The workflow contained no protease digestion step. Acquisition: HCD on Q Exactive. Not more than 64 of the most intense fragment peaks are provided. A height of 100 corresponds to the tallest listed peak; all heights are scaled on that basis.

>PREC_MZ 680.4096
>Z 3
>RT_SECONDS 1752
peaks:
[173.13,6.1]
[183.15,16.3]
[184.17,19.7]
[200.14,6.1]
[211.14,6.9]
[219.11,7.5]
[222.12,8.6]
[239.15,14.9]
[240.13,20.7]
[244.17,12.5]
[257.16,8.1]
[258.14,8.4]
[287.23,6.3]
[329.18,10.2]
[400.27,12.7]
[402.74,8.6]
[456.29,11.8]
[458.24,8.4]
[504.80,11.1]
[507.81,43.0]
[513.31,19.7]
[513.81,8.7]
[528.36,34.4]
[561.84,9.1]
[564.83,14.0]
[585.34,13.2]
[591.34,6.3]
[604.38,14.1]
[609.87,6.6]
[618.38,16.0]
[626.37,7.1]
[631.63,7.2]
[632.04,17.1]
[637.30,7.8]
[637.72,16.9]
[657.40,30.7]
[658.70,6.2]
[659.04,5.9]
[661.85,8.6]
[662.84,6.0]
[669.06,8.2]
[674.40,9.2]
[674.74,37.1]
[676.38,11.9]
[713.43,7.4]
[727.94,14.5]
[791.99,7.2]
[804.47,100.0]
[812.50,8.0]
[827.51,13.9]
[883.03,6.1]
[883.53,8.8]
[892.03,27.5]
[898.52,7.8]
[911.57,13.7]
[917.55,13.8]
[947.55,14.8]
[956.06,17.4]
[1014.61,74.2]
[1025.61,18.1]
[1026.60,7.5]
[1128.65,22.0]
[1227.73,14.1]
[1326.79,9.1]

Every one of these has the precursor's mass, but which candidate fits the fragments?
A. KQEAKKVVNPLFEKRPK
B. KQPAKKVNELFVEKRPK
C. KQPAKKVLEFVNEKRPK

Answer A: KQEAKKVVNPLFEKRPK.

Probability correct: 0.99
Explained peaks: 183.15 [int(PL-CO)]; 200.14 [int(AK)]; 211.14 [int(PL)]; 239.15 [b(2)-H2O]; 240.13 [b(2)-NH3]; 244.17 [y(2)]; 257.16 [b(2)]; 258.14 [int(EK)]; 329.18 [int(EAK)]; 400.27 [y(3)]; 402.74 [y(6)^2]; 456.29 [b(8)^2]; 504.80 [b(9)-NH3^2]; 507.81 [y(8)^2]; 513.31 [b(9)^2]; 528.36 [y(4)]; 561.84 [b(10)^2]; 564.83 [y(9)^2]; 585.34 [b(5)]; 609.87 [b(11)-NH3^2]; 618.38 [b(11)^2]; 657.40 [y(5)]; 674.40 [precursor-H2O^3]; 674.74 [precursor-NH3^3]; 713.43 [b(6)]; 727.94 [y(12)^2]; 791.99 [y(13)^2]; 804.47 [y(6)]; 812.50 [b(7)]; 827.51 [y(14)^2]; 883.03 [y(15)-H2O^2]; 883.53 [y(15)-NH3^2]; 892.03 [y(15)^2]; 898.52 [b(15)^2]; 911.57 [b(8)]; 917.55 [y(7)]; 947.55 [y(16)-NH3^2]; 956.06 [y(16)^2]; 1014.61 [y(8)]; 1025.61 [b(9)]; 1128.65 [y(9)]; 1227.73 [y(10)]; 1326.79 [y(11)]